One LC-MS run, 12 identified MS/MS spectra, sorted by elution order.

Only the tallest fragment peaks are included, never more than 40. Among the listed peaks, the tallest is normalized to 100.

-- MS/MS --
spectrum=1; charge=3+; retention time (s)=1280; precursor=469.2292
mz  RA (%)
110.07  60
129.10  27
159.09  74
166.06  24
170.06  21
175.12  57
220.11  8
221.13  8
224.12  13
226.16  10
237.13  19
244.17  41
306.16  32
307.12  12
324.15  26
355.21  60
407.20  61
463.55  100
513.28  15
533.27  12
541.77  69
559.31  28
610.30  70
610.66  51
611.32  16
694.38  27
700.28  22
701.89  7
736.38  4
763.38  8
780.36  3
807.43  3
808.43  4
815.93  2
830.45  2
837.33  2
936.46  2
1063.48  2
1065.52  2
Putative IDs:
  WHEDELRHQR (confidence 0.90)
Explained intensity: 58% | Taxon: Mus musculus | Stretches of unproven order: E3-E5, L6-Q9
Ion assignments:
- 463.55: precursor-17^3+
- 159.09: Imm-W
- 610.30: y9^2+
- 541.77: y8^2+
- 407.20: y9^3+
- 110.07: Imm-H
- 355.21: y5^2+
- 175.12: y1
- 324.15: b2
- 936.46: y7-17

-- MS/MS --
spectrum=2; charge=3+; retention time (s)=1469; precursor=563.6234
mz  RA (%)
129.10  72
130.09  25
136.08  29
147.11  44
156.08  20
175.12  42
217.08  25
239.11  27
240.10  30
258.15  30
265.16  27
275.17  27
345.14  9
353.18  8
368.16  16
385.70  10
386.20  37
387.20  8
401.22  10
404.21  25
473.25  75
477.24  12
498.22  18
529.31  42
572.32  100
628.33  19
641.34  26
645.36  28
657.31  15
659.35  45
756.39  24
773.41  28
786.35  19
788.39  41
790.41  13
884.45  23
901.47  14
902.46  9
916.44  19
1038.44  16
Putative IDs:
  SRSAAVSEQQQLEQK (confidence 0.99)
Explained intensity: 67% | Taxon: Mus musculus | Stretches of unproven order: S1-A5, Q11-L12
Ion assignments:
- 572.32: b6
- 473.25: b5
- 129.10: y1-18
- 659.35: b7
- 147.11: y1
- 788.39: b8
- 386.20: y3-18
- 258.15: y2-17
- 773.41: y6
- 645.36: y5
- 275.17: y2
- 641.34: b7-18
- 130.09: y1-17
- 217.08: int. SE
- 404.21: y3
- 756.39: y6-17
- 884.45: y7-17
- 628.33: y5-17
- 916.44: b9
- 901.47: y7
- 385.70: b8-18^2+
- 345.14: int. SEQ

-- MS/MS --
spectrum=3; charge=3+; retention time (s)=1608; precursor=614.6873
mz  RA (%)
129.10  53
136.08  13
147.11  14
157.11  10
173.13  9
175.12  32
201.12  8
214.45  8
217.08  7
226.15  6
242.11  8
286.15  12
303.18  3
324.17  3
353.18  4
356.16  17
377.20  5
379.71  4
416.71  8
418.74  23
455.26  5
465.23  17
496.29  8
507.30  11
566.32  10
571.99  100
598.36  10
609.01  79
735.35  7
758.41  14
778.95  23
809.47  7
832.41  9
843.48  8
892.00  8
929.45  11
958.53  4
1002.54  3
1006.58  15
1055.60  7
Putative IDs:
  REPLPSRPLNARPGPGK (confidence 0.90)
Explained intensity: 40% | Taxon: Mus musculus | Stretches of unproven order: P3-L4, P5-R7, P8-R12, P13-G16
Ion assignments:
- 609.01: precursor-17^3+
- 129.10: y1-18
- 778.95: y15^2+
- 418.74: b7^2+
- 1006.58: y10
- 147.11: y1
- 286.15: b2
- 843.48: y16^2+
- 496.29: b4
- 455.26: y5

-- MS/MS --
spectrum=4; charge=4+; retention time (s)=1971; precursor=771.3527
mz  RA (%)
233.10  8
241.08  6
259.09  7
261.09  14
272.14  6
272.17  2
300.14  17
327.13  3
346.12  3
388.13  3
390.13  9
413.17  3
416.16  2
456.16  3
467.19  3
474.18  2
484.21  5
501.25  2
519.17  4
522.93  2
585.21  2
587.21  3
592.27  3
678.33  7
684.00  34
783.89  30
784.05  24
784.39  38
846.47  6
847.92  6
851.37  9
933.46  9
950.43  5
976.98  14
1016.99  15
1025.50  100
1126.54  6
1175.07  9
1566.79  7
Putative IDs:
  MEEESGAPCVPSGNGAPGPKGEERPTQNEK (confidence 0.90)
Explained intensity: 81% | Taxon: Mus musculus | Stretches of unproven order: M1-E2, S5-A7, C9-V10, G13-N14, G15-A16, P17-E22, E23-K30
Ion assignments:
- 1025.50: y20^2+
- 784.39: y14^2+ isotope
- 684.00: y20^3+
- 783.89: y14^2+
- 300.14: int. PCV
- 1016.99: y20-17^2+
- 976.98: y19^2+
- 261.09: b2
- 1175.07: y23^2+
- 390.13: b3
- 933.46: y18^2+
- 233.10: a2
- 1566.79: y14
- 259.09: int. EE
- 847.92: y16^2+
- 1126.54: y22^2+
- 241.08: int. EE-18
- 484.21: int. PSGNGA
- 519.17: b4
- 346.12: int. EES
- 388.13: int. EEE
- 501.25: y8^2+
- 522.93: y14^3+

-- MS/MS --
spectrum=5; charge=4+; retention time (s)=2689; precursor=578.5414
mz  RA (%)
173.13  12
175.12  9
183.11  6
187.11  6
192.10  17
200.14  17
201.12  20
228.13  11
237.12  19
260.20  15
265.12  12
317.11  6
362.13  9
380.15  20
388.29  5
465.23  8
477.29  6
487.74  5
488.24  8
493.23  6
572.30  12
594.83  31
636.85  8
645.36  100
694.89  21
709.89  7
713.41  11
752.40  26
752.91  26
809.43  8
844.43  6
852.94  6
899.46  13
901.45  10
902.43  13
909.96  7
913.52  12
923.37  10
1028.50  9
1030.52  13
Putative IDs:
  YTDLNSNDVTGLRESEEKLK (confidence 0.99)
Explained intensity: 74% | Taxon: Mus musculus | Stretches of unproven order: Y1-T2, G11-E17, L19-K20
Ion assignments:
- 645.36: y11^2+
- 594.83: y10^2+
- 752.91: y13^2+ isotope
- 752.40: y13^2+
- 694.89: y12^2+
- 201.12: int. VT
- 380.15: b3
- 237.12: a2
- 200.14: int. LN-28
- 260.20: y2
- 173.13: int. VT-28
- 265.12: b2
- 228.13: int. LN
- 923.37: b8
- 901.45: y16-17^2+
- 362.13: b3-18
- 809.43: y14^2+
- 636.85: y11-17^2+
- 465.23: a4
- 909.96: y16^2+
- 852.94: y15^2+
- 493.23: b4
- 183.11: int. VT-18
- 317.11: int. SND
- 388.29: y3

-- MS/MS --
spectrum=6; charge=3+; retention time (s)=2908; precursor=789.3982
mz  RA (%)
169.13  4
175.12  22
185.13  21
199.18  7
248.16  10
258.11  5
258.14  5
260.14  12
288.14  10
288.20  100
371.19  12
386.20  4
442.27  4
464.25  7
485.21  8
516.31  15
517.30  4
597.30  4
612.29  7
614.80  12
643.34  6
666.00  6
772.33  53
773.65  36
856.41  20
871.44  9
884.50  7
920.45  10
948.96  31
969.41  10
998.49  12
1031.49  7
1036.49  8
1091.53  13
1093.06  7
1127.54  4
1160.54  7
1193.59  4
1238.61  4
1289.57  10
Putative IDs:
  LAADVGKGSSQREFNGLGDCLTK (confidence 0.90)
Explained intensity: 25% | Taxon: Mus musculus | Stretches of unproven order: L1-A2, A3-D4, G6-K7, G8-F14, N15-D19, C20-L21, T22-K23
Ion assignments:
- 948.96: y18^2+
- 185.13: b2
- 856.41: y16^2+
- 1091.53: y21^2+
- 371.19: b4
- 998.49: y19^2+
- 920.45: y9
- 248.16: y2
- 464.25: y4

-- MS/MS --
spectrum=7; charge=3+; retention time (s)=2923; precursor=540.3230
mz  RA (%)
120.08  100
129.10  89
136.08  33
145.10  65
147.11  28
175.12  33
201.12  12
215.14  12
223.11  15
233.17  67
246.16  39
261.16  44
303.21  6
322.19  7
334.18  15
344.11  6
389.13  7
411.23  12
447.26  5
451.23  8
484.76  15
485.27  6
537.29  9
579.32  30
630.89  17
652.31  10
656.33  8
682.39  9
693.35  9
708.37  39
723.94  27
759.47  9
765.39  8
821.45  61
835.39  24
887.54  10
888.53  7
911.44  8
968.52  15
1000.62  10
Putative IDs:
  TASVFLLEKDRLVK (confidence 0.90)
Explained intensity: 40% | Taxon: Mus musculus | Stretches of unproven order: S3-V4, F5-L6, E8-V13
Ion assignments:
- 120.08: Imm-F
- 129.10: y1-18
- 145.10: a2
- 147.11: y1
- 723.94: y12^2+
- 630.89: y10^2+
- 334.18: int. SVF
- 887.54: y7
- 1000.62: y8
- 759.47: y13^2+
- 447.26: int. SVFL
Probable second peptide in the scan: LFLEFERK (2+), giving b2 261.16, y4 579.32, y5 708.37, y6 821.45, y7 968.52

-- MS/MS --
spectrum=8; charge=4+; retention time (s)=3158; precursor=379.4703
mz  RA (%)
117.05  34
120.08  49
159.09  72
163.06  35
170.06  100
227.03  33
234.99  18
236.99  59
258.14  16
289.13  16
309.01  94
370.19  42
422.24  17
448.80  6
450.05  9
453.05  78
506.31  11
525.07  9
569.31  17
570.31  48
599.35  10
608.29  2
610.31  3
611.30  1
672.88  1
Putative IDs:
  AVFWDIKNRLPR (confidence 0.90)
Explained intensity: 19% | Taxon: Mus musculus | Stretches of unproven order: A1-V2, I6-R12
Ion assignments:
- 159.09: Imm-W
- 120.08: Imm-F
- 506.31: y8^2+
- 599.35: y9^2+
- 448.80: y7^2+
- 672.88: y10^2+

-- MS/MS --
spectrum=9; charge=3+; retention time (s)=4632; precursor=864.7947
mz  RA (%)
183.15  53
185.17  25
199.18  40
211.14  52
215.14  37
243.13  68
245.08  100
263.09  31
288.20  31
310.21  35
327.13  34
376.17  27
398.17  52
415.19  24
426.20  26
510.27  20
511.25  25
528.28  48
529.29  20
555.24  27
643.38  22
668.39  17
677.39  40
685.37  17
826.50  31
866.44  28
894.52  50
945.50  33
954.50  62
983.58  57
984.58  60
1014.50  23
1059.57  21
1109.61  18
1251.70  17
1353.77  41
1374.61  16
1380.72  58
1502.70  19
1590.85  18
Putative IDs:
  QSQALPLRPPPPAPVNDEPIVIED (confidence 0.90)
Explained intensity: 65% | Taxon: Mus musculus | Stretches of unproven order: Q1-A4, P6-R8, P9-A13, P14-E18, P19-I20, E23-D24
Ion assignments:
- 245.08: y2-18
- 243.13: int. IE
- 954.50: b18^2+
- 183.15: int. LP-28
- 398.17: b4-17
- 211.14: int. LP
- 894.52: b8
- 528.28: b5
- 1353.77: b13
- 677.39: b13^2+
- 215.14: int. IE-28
- 310.21: int. PIV
- 327.13: b3-17
- 945.50: b18-18^2+
- 263.09: y2
- 555.24: int. PVNDE
- 376.17: y3
- 426.20: int. PVND
- 511.25: b5-17
- 415.19: b4
- 1059.57: b20^2+
- 510.27: b5-18
- 685.37: y6

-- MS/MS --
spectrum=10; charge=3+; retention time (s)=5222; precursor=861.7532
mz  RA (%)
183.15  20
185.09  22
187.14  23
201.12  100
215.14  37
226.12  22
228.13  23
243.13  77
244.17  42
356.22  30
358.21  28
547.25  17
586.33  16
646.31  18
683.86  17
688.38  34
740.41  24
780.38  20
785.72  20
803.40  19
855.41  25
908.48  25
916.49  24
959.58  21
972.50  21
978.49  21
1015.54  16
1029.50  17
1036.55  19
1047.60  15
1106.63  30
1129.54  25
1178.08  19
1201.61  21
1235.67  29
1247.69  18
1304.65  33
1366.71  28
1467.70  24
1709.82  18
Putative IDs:
  DLPSNTFVLEYCGEVLDHKEFK (confidence 0.99)
Explained intensity: 39% | Taxon: Mus musculus | Stretches of unproven order: D1-L2, S4-T6, F7-V8, L9-E10, G13-E14, H18-K22
Ion assignments:
- 201.12: a2
- 688.38: y5
- 1304.65: y11
- 855.41: y14^2+
- 1129.54: y19^2+
- 1467.70: y12
- 916.49: y7
- 978.49: y16^2+
- 1201.61: y10
- 785.72: y20^3+
- 1178.08: y20^2+
- 803.40: y6
- 1709.82: y14
- 547.25: int. PSNTF
- 1015.54: y8
Probable second peptide in the scan: LEIMEFVNFLKNPK (2+), giving b2 243.13, y2 244.17, b3 356.22, y3 358.21, y9 1106.63, y10 1235.67, y11 1366.71

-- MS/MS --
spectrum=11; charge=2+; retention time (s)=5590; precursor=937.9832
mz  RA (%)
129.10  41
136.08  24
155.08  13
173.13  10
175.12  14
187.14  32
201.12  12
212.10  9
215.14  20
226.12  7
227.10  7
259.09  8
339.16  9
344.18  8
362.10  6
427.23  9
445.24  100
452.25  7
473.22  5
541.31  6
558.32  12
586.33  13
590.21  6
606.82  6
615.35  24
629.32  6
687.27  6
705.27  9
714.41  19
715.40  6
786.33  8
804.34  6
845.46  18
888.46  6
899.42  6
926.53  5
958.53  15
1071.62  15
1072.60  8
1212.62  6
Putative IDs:
  TIEECEVILMVGLPGSGK (confidence 0.99)
Explained intensity: 71% | Taxon: Mus musculus | Stretches of unproven order: T1-I2, C5-E6, P14-K18
Ion assignments:
- 445.24: y5
- 129.10: y1-18
- 187.14: a2
- 615.35: y7
- 215.14: b2
- 714.41: y8
- 845.46: y9
- 1071.62: y11
- 958.53: y10
- 155.08: int. PG
- 558.32: y6
- 705.27: b6
- 427.23: y5-18
- 259.09: int. EE
- 786.33: b7-18
- 344.18: b3
- 899.42: b8-18
- 804.34: b7
- 541.31: y6-17
- 687.27: b6-18
- 362.10: int. EEC
- 473.22: b4

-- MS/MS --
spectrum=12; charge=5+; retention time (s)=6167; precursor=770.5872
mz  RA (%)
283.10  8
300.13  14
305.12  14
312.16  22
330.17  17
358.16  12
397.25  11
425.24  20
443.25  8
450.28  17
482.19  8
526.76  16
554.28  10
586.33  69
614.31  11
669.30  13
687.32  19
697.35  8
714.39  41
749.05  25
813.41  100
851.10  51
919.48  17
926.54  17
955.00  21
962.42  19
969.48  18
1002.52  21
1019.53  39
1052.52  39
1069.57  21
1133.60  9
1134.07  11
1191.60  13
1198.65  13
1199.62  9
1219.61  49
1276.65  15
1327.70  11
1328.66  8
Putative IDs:
  ESLLEDIQANNALGDEVEAIVKDVCKPNEFDKFR (confidence 0.90)
Explained intensity: 56% | Taxon: Mus musculus | Stretches of unproven order: E1-L3, E5-D6, I7-A12, G14-V17, I20-V21, K22-K26, P27-D31, K32-R34
Ion assignments:
- 813.41: y13^2+
- 851.10: y22^3+
- 1219.61: y21^2+
- 1052.52: y8
- 1019.53: y17^2+
- 312.16: b3-18
- 955.00: y16^2+
- 425.24: b4-18
- 687.32: b6
- 919.48: y15^2+
- 450.28: y3
- 330.17: b3
- 526.76: y8^2+
- 300.13: int. ANN
- 669.30: b6-18
- 358.16: int. LED
- 554.28: b5-18
- 443.25: b4

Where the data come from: Derived from Mus musculus. Recorded for this sample: material: nuclear extract; extract: GFP-trap immunoprecipitate. The enzyme used for digestion was trypsin. Precursors were fragmented using HCD; instrument: Q Exactive HF-X.